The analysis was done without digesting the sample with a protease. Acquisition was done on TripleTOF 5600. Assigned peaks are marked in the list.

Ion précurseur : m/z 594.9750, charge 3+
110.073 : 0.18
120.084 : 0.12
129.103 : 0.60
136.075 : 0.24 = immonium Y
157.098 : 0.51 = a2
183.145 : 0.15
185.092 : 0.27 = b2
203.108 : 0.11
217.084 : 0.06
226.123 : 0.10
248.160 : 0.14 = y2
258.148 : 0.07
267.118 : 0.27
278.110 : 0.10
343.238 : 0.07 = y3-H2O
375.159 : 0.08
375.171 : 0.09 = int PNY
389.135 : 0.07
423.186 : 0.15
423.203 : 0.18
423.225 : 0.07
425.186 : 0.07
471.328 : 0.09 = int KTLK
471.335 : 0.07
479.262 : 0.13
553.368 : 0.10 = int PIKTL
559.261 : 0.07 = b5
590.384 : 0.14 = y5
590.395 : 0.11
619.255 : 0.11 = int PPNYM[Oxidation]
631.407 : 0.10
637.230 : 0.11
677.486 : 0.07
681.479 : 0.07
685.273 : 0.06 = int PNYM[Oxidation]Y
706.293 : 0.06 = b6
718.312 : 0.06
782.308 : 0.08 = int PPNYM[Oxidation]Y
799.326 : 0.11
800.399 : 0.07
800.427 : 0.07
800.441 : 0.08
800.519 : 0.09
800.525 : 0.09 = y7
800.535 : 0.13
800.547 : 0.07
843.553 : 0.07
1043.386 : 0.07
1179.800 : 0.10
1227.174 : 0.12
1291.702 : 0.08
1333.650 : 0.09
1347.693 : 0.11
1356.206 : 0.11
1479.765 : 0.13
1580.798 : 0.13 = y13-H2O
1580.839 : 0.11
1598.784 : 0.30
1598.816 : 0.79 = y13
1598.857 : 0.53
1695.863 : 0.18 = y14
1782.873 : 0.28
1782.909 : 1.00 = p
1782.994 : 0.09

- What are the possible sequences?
  SPPNYM[Oxidation]YNPIKTLKT (99%)

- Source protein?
  UDP-glucuronic acid decarboxylase 1 (UXS1, Q8NBZ7), residues 164 to 178.